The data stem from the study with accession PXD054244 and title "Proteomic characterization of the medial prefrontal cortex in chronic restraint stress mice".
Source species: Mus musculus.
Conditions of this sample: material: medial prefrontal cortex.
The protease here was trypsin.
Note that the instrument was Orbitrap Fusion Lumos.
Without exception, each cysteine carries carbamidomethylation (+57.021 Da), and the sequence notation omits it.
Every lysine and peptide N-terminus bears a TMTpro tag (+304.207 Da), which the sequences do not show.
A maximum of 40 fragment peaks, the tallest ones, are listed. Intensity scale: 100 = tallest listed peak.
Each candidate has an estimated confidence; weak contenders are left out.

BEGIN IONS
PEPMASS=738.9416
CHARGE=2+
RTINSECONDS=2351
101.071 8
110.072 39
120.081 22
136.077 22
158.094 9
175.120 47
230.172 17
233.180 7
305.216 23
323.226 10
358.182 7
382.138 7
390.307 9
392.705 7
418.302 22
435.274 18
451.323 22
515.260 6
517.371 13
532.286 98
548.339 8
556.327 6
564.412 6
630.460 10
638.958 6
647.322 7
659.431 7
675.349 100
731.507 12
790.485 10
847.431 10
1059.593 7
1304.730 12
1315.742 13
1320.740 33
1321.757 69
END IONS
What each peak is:
175.120: y1
532.286: y5
647.322: y6
847.431: y8
1059.593: y10
418.302: b1
517.371: b2
630.460: b3
731.507: b4
158.094: y1-NH3
515.260: y5-NH3
390.307: a1
305.216: whole tag
Possible identities: {"IVLTVDGNSVR": "99%"}
Formula: C58[13C]7H114N16[15N]2O20 | Matched intensity: 38% | Bond coverage: 7 of 10 | Source protein: Laminin subunit alpha-1 (Lama1, P19137) | Neutral mass: 1475.869 Da | Residues the ladder does not order: G7-V10